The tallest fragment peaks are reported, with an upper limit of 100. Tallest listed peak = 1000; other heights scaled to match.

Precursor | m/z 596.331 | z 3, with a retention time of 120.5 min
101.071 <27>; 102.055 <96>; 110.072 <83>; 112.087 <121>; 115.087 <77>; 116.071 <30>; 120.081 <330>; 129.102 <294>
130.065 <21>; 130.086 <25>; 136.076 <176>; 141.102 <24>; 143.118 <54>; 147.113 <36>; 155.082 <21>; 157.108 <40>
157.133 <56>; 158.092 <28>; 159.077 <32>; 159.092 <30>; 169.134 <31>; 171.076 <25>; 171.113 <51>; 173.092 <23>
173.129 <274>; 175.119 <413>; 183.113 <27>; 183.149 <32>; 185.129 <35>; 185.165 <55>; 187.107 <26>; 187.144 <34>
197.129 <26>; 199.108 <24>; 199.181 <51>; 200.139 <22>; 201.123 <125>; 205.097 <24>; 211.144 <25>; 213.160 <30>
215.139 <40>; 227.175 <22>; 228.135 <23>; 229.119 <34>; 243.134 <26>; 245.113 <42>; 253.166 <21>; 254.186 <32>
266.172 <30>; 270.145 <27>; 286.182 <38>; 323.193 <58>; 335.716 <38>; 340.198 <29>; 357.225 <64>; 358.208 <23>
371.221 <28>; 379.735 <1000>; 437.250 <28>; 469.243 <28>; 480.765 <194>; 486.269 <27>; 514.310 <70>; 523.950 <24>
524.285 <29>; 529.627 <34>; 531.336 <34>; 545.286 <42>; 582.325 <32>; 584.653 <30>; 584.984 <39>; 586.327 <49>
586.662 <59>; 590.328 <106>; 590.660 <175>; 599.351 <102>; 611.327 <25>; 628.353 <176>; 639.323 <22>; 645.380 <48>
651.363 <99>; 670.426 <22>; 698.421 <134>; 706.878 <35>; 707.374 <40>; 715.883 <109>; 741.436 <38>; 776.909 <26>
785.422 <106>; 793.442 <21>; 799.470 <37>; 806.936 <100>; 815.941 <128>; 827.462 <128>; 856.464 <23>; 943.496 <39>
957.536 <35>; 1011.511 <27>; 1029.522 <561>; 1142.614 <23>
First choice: SLRQ(deam)LVESDINSLRR (prob. 99%)
Elemental formula: C74H131N25O26
Share of listed intensity explained: 68%
Backbone bonds with an ion: 11 of 14
Neutral mass: 1785.971 Da
Order not fixed by the main ion series: S1-L2, S12-R14
Peak labels: 102.055 = imm. E, 112.087 = imm. R-NH3, 157.108 = y1-H2O+, 158.092 = y1-NH3+, 173.129 = a2+, 175.119 = y1+, 183.113 = b2-H2O+, 185.165 = internal-LV-CO, 200.139 = internal-IN-CO, 201.123 = b2+, 213.160 = internal-LV, 215.139 = internal-Q(deam)L-CO, 228.135 = internal-IN, 229.119 = internal-VE, 243.134 = internal-Q(deam)L, 266.172 = y4++, 323.193 = y5++, 340.198 = b3-NH3+, 357.225 = b3+, 371.221 = y6-NH3++, 379.735 = y6++, 437.250 = y7++, 469.243 = b4-NH3+, 480.765 = y8++, 486.269 = b4+, 514.310 = y4-NH3+, 529.627 = y13+++, 531.336 = y4+, 545.286 = y9++, 582.325 = b5-NH3+, 590.328 = precursor-H2O+++, 590.660 = precursor-NH3+++, 599.351 = b5+, 628.353 = y5-NH3+, 645.380 = y5+, 651.363 = y11++, 670.426 = a6+, 698.421 = b6+, 706.878 = y12-H2O++, 707.374 = y12-NH3++, 715.883 = y12++, 741.436 = y6-NH3+, 785.422 = y13-NH3++, 799.470 = a7+, 806.936 = b14++, 827.462 = b7+, 856.464 = y7-NH3+, 943.496 = y8-NH3+, 1011.511 = b9-H2O+, 1029.522 = b9+, 1142.614 = b10+

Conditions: This sample is of Homo sapiens origin. The data were collected using HCD fragmentation.